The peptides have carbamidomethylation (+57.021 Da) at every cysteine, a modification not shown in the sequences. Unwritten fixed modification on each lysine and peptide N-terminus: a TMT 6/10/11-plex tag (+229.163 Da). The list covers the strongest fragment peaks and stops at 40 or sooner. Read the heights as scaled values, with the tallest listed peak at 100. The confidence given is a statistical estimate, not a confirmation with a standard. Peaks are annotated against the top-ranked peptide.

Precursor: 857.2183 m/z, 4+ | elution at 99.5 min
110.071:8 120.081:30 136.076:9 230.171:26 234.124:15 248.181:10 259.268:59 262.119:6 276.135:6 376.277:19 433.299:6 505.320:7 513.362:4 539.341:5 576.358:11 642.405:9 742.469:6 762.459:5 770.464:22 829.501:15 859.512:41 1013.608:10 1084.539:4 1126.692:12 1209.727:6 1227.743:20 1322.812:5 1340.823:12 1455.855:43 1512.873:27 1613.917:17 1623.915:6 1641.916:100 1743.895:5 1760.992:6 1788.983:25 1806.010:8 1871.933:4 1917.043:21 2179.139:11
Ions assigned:
m/z 1641.916: b11+
m/z 1455.855: b9+
m/z 859.512: y6+
m/z 120.081: immonium F
m/z 1512.873: b10+
m/z 230.171: whole tag
m/z 1788.983: b12+
m/z 1917.043: b13+
m/z 1227.743: b7+
m/z 376.277: y1+
m/z 1613.917: a11+
m/z 1340.823: b8+
m/z 1126.692: b6+
m/z 2179.139: b15+
m/z 576.358: y3+
m/z 1013.608: b5+
m/z 505.320: y2+
m/z 1623.915: b11-H2O+
m/z 1209.727: b7-H2O+
m/z 1760.992: a12+
m/z 276.135: internal-FQ
m/z 762.459: y5+
m/z 1322.812: b8-H2O+
Sequences that fit:
#1 EKAPELTLDGEFQFDAAFVPSVAEK 0.99
Modifications: only the fixed ones
Formula: C149[13C]12H248N31[15N]3O47
Calculated monoisotopic mass: 3424.8375 Da
Backbone bonds with an ion: 15 of 24
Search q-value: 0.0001
Source protein: Phosphate acetyltransferase (pta, P39646)

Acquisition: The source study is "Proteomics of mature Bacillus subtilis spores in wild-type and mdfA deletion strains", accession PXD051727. Sample from Bacillus subtilis PY79. Conditions of this sample: strain: PY79; material: mature spores; extract: high pH reversed-phase peptide fraction; fraction: 4. Proteins were proteolysed with trypsin. Run on Orbitrap Fusion.